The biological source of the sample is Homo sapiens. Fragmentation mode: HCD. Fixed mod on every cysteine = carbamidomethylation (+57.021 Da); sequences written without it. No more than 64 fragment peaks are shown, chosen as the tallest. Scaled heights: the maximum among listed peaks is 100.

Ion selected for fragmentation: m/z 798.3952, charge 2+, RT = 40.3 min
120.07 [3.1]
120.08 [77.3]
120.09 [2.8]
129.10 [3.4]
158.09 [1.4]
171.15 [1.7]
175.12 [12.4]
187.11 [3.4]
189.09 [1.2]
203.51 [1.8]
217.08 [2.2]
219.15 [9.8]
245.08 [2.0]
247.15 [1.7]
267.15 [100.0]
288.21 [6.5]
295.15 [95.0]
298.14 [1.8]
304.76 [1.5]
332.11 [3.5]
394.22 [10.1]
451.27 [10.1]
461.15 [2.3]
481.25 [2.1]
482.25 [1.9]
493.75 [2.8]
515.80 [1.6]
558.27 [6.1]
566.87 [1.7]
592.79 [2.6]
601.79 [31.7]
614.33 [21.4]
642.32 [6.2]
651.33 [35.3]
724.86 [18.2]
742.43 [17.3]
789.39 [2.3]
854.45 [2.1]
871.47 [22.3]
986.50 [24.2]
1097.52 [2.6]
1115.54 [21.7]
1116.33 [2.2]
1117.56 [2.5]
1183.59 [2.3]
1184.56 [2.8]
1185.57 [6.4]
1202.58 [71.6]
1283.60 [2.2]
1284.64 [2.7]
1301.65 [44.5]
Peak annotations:
ion	m/z
y1	175.12
y2	288.21
y3	451.27
y4	614.33
y5	742.43
y6	871.47
y7	986.50
y7²⁺	493.75
y8	1115.54
y8²⁺	558.27
y9	1202.58
y9²⁺	601.79
y10	1301.65
y10²⁺	651.33
y11²⁺	724.86
b2	295.15
b3	394.22
b4	481.25
y1-NH3	158.09
y6-NH3	854.45
y9-H2O	1184.56
y10-H2O²⁺	642.32
a2	267.15
prec-H2O²⁺	789.39
internal VS	187.11
internal SE-CO	189.09
internal SE	217.08
internal FV-CO	219.15
internal ED	245.08
internal FV	247.15
internal SED	332.11
internal SEDE	461.15
F immonium	120.08
Top candidate: FFVSEDEKYYLR
Estimated confidence: almost certain, 99%
PTMs: none
Elemental formula: C76H106N16O22
Calculated mass: 1594.7668 Da
Precursor error: +5.7 ppm
Intensity explained: 94%
Bonds covered: 11 of 11
Protein's organism: Homo sapiens
Observed mass: 1594.776 Da
Order not shown by the fragments: none